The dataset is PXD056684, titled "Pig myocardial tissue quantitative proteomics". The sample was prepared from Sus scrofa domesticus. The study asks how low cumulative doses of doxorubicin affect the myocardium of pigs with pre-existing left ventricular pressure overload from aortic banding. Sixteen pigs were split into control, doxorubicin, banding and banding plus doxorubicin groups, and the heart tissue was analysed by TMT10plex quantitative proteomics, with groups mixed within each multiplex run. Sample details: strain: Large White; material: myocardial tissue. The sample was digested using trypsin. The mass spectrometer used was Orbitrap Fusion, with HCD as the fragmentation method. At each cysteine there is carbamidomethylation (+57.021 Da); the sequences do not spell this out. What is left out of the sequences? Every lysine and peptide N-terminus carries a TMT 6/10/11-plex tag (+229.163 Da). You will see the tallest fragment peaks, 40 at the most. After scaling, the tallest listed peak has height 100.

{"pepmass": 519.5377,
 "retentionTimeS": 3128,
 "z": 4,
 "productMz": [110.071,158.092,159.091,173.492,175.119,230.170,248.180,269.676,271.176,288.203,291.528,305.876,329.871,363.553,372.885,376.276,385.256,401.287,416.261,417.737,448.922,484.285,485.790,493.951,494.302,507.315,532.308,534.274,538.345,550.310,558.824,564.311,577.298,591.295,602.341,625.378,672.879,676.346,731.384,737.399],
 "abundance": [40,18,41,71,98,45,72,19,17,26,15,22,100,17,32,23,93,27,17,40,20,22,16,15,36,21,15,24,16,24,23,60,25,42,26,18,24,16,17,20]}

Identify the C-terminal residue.
Arginine [R].

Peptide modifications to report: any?
Negative.

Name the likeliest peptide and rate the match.
RKEDEVEEWQLR
Estimated confidence: near certain

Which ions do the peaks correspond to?
y1 (175.12) | y2 (288.20) | y3 (416.26) | y4 (602.34) | y5 (731.38) | b3 3+ (291.53) | b4 2+ (494.30) | b4 3+ (329.87) | b5 2+ (558.82) | b5 3+ (372.89) | b7 2+ (672.88) | b7 3+ (448.92) | b8 2+ (737.40) | y1-NH3 (158.09) | y2-NH3 (271.18) | b4-NH3 2+ (485.79) | b5-NH3 2+ (550.31) | immonium W (159.09) | intact tag (230.17)

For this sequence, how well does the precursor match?
Calculated m/z: 519.5376; error: +0.2 ppm.

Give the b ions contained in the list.
b3, b4, b5, b7 and b8.